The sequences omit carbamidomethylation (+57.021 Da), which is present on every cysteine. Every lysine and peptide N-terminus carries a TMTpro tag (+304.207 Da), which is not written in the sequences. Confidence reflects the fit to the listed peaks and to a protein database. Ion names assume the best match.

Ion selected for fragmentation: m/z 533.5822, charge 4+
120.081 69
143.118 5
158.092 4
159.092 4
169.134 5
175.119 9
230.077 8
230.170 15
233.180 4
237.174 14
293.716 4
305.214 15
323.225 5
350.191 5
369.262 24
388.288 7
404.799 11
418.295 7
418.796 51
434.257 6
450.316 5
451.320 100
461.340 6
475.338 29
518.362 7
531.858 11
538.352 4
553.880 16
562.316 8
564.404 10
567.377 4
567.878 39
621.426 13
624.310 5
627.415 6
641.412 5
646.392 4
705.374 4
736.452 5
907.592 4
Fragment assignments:
451.320 y1
564.404 y2
621.426 y3
736.452 y4
369.262 b1++
418.796 b2++
475.338 b3++
567.878 b5++
641.412 b6++
230.077 internal-ND
120.081 immonium F
305.214 intact tag
Rank 1: KVINAFNDGLK (99%)
PTMs: only the fixed ones
Elemental formula: C79[13C]21H166N18[15N]6O25
Monoisotopic mass: 2130.2983 Da
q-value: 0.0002
Measured neutral mass: 2130.300 Da
Order taken from the database: N4-A5

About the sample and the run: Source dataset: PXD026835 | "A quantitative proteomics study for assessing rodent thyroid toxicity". Sample source (organism): Rattus norvegicus. Sample conditions: strain: Wistar (RjHan:WI), male; material: liver; fraction: 2. The digesting enzyme was trypsin. Instrument and fragmentation method: Q Exactive HF, HCD.